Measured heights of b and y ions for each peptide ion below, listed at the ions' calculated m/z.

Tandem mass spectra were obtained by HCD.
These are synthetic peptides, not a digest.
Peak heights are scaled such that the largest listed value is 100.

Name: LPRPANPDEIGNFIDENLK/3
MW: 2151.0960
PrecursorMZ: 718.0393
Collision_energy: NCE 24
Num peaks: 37
147.113 7 y1+
211.144 3 b2+
260.197 4 y2+
325.193 4 b6++
367.245 5 b3+
373.719 2 b7++
374.240 6 y3+
431.233 35 b8++
495.754 100 b9++
496.756 18 y8++
503.282 10 y4+
525.267 3 y9++
552.296 37 b10++
580.807 21 b11++
581.809 18 y10++
618.309 39 y5+
637.828 21 b12++
646.330 3 y11++
649.378 40 b6+
711.362 38 b13++
731.393 54 y6+
752.370 14 y13++
767.904 6 b14++
861.458 14 b8+
878.462 29 y7+
889.939 4 b16++
893.436 3 y16++
946.961 2 b17++
971.487 2 y17++
990.500 62 b9+
992.505 39 y8+
1020.013 21 y18++
1049.526 81 y9+
1103.584 11 b10+
1160.606 8 b11+
1162.610 15 y10+
1291.653 6 y11+

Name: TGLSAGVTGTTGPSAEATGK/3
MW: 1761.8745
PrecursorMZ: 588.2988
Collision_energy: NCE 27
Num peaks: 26
147.113 3 y1+
159.076 97 b2+
204.134 22 y2+
272.160 80 b3+
305.182 16 y3+
359.193 34 b4+
376.219 18 y4+
380.695 70 y8++
409.206 18 y9++
430.230 22 b5+
459.730 7 y10++
487.251 12 b6+
505.262 20 y5+
576.299 100 y6+
586.320 21 b7+
589.288 9 y13++
663.331 24 y7+
687.367 6 b8+
702.852 7 y16++
744.389 8 b9+
746.368 11 y17++
760.384 84 y8+
817.405 44 y9+
918.453 23 y10+
1076.522 10 y12+
1177.570 8 y13+

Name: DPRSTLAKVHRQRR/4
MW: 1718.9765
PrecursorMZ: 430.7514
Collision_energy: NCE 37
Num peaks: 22
175.119 100 y1+
230.143 1 y3++
251.484 2 y5+++
279.138 1 b5++
284.507 9 y6+++
308.194 2 y4++
327.206 14 y7+++
331.220 2 y2+
350.885 21 y8+++
376.723 37 y5++
388.579 4 y9+++
426.257 69 y6++
451.272 7 y11+++
456.220 2 b4+
459.279 4 y3+
490.305 55 y7++
503.306 4 y12+++
525.823 82 y8++
557.268 9 b5+
582.365 10 y9++
670.352 3 b6+
754.456 8 y12++

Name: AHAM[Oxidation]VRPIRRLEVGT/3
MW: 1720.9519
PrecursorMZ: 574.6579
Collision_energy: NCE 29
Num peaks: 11
120.066 9 y1+
177.087 2 y2+
209.103 100 b2+
280.140 18 b3+
341.676 3 b6++
518.282 4 y5+
520.814 15 y9++
648.399 8 y11++
721.917 9 y12++
757.435 51 y13++
801.954 3 b14++

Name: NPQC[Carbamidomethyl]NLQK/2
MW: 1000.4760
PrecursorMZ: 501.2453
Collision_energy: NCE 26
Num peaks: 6
147.113 21 y1+
275.171 4 y2+
395.697 7 y6++
444.224 100 y7++
662.329 26 y5+
790.388 18 y6+

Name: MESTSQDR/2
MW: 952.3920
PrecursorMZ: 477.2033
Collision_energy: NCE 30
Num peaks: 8
175.119 13 y1+
261.090 39 b2+
348.122 7 b3+
418.204 6 y3+
505.237 18 y4+
606.284 18 y5+
693.316 100 y6+
822.359 34 y7+

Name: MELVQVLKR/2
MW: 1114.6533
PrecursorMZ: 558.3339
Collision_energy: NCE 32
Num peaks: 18
175.119 19 y1+
261.090 100 b2+
303.214 9 y2+
322.216 6 y5++
371.750 12 y6++
374.174 50 b3+
416.298 16 y3+
428.292 35 y7++
473.243 7 b4+
492.814 16 y8++
515.366 27 y4+
601.301 3 b5+
643.425 82 y5+
700.370 2 b6+
742.493 58 y6+
813.454 1 b7+
855.577 54 y7+
984.620 17 y8+

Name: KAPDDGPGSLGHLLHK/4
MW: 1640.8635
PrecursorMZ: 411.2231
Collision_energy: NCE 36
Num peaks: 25
147.113 47 y1+
200.139 26 b2+
206.613 2 b4++
264.127 7 b5++
284.172 66 y2+
297.192 10 b3+
324.203 14 y5++
352.714 20 y6++
353.542 12 y10+++
397.256 35 y3+
409.256 18 y7++
412.219 100 b4+
452.772 13 y8++
481.283 32 y9++
499.260 3 b15+++
510.340 32 y4+
527.246 52 b5+
529.809 8 y10++
558.320 21 y11++
584.267 26 b6+
647.399 19 y5+
704.420 55 y6+
817.504 15 y7+
904.536 5 y8+
961.558 14 y9+